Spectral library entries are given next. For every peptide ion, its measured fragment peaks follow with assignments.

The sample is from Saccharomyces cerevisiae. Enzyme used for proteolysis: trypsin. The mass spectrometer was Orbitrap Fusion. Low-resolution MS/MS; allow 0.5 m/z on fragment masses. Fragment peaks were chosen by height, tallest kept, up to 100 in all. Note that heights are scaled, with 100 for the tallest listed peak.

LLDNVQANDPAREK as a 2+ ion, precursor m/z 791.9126
230.09 1
260.07 2
278.01 2
280.02 1
291.17 1
304.20 1
325.21 2
329.16 2
331.12 1
369.10 5
370.02 2
371.15 3
429.21 2
440.16 2
442.28 3
456.16 2
457.23 2
472.32 7
473.30 2
510.35 5
527.27 3
528.32 2
530.37 8
538.37 4 b5-NH3
555.31 7
582.47 6 y5-H2O
600.38 100 y5
601.37 30 y5 13C
602.34 5
621.53 15 y11²⁺
622.32 5
673.41 6
678.15 8
679.04 21 y12²⁺
687.58 6
694.19 6
695.33 8
715.42 6 y6
743.93 10
756.68 9
772.45 7
773.36 8
774.23 30
775.14 29
783.31 10 prec-H2O²⁺
811.02 5
829.51 8 y7
830.55 3 y7 13C
851.49 4 b8-NH3
868.52 2 b8
882.50 3 y8-H2O
883.62 3
900.52 10 y8
901.60 3 y8 13C
949.47 3
966.52 8 b9-NH3
967.50 4 b9-NH3 13C
983.58 26 b9
984.59 17 b9 13C
985.64 5
1011.55 7 y9-NH3
1012.58 4 y9-NH3 13C
1028.62 13 y9
1029.62 5 y9 13C
1110.61 1
1127.69 2 y10
1128.61 1 y10 13C
1307.67 2 b12
1308.72 1 b12 13C
1436.76 1 b13
1437.88 2
1455.89 1
Certainty: 99%

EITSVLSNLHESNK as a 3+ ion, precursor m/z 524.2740
161.27 1
169.13 1
171.06 1
175.09 2
176.14 1
178.10 9
183.24 2
191.23 1
195.34 3
197.16 2
200.12 1
201.11 3
202.13 1
210.05 2
215.09 6 a2
222.99 1
225.12 3 b2-H2O
226.23 3
228.23 2
231.06 1
233.27 3
234.28 1
238.09 4
239.02 2
243.10 3
244.09 3
246.13 2
261.15 6 y2
281.04 5
283.13 15
284.10 11
285.03 10
314.33 8
315.17 16
326.15 16 b3-H2O
346.27 5
348.15 5 y3
361.16 5
413.27 11 b4-H2O
414.43 7
415.22 8
421.38 20 y7²⁺
439.71 10
443.74 16 y12³⁺
464.94 68 y8²⁺
489.10 31
494.30 54
506.21 42
507.12 68
508.14 38
512.39 100 y9-H2O²⁺ or b5-H2O
515.45 51
564.33 5
565.41 7
570.99 37 y10²⁺
614.46 38 y11²⁺ or y5
615.40 14
625.42 30 b6-H2O
626.36 10 b6-H2O 13C
628.42 12
629.50 12
665.11 20 y12²⁺
665.98 7
694.30 5
701.41 10
702.36 9
727.31 7 y6
732.74 6
733.46 12
750.47 5
763.50 3
764.38 4
778.42 5
789.48 11
791.43 1
802.41 3
841.45 5 y7
842.45 2 y7 13C
849.47 3
872.50 2
878.42 2
879.56 2
893.47 2
895.55 4
901.46 2
928.46 3 y8
949.57 3
950.61 2
1025.48 1
Certainty: 99%

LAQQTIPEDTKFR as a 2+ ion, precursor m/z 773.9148
239.19 1
240.11 1
256.13 1
257.12 2
299.21 1
308.01 2
311.12 1
313.19 2
325.17 2
326.20 2
328.21 3
341.05 2
371.25 1
381.28 5
398.28 2
423.18 2
425.21 2
426.26 2
429.16 2
436.20 3
441.11 2
506.37 3
509.37 3
524.32 9 b5-H2O
527.36 3
542.41 6 b5
551.41 15 y4
588.93 5
609.51 5
637.48 18 b6-H2O
638.51 10 b6-H2O 13C
640.24 5
655.40 8 b6
659.25 5
660.09 8
673.40 6
720.82 57
721.54 47
727.53 24
738.37 11
755.31 25
756.23 48
757.29 12
765.11 12 prec-H2O²⁺
864.84 1
868.60 1
874.28 2
875.54 2
892.55 100 y7
893.55 37 y7 13C
894.51 4
959.47 1
961.47 1
969.55 1
976.81 1
996.62 3 b9
1002.87 1
1005.61 13 y8
1006.61 8 y8 13C
1026.06 1
1027.42 2
1028.56 1
1103.23 1
1106.72 9 y9
1107.66 4 y9 13C
1119.29 1
1171.58 1
1210.58 1
1216.78 1
1217.70 1
1234.80 3 y10
1235.84 2 y10 13C
1372.95 1
1373.75 1
1400.76 1
Certainty: 99%